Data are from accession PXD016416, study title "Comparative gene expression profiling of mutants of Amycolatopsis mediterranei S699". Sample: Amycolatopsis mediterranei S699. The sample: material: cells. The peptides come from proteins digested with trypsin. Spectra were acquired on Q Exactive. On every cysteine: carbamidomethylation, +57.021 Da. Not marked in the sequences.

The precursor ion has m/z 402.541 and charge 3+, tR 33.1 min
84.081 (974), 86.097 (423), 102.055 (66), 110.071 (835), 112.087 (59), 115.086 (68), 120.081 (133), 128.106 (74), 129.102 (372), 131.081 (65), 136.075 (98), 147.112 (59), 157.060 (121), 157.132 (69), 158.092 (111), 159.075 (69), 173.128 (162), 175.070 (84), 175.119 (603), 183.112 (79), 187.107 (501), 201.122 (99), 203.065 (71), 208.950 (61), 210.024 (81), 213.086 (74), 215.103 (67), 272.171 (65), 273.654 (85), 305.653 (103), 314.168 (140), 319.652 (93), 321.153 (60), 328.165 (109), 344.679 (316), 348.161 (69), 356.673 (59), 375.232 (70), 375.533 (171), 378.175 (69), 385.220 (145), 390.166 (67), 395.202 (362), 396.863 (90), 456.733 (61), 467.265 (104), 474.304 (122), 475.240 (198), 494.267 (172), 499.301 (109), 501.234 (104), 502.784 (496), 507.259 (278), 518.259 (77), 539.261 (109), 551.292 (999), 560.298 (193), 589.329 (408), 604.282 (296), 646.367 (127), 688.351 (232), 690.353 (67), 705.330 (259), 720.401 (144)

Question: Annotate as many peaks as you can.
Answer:
y1 +R 175.119
y3 +GY 395.202
y4 +V 494.267
y5 +G 551.292
y6 +H 688.351
y6++ 344.679
y9++ +M(+15.99)EI 539.261
b4 518.259
b5++ +H 328.165
b6++ +G 356.673
y1-NH3 158.092
y2-NH3 321.153
y3-NH3 378.175
y8-H2O++ 456.733
y9-CH4SO++ 507.259
b4-NH3 501.234
b5-NH3++ 319.652
b6-NH3++ 348.161
precursor-NH3+++ 396.863
int(M(+15.99)EI) 390.166
K-NH3 immonium 84.081
L/I immonium 86.097
E immonium 102.055
H immonium 110.071
R-NH3 immonium 112.087
Y immonium 136.075

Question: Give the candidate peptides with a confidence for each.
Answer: KM(+15.99)EIHGVGYR
Match confidence: 0.99

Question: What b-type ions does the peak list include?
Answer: b4, b5 and b6.

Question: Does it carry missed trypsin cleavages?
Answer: The number of missed sites is 1: after K1.

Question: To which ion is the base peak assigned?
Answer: m/z: 551.292 | Ion: y5 | Description: the last 5 residues (GVGYR), charge 1+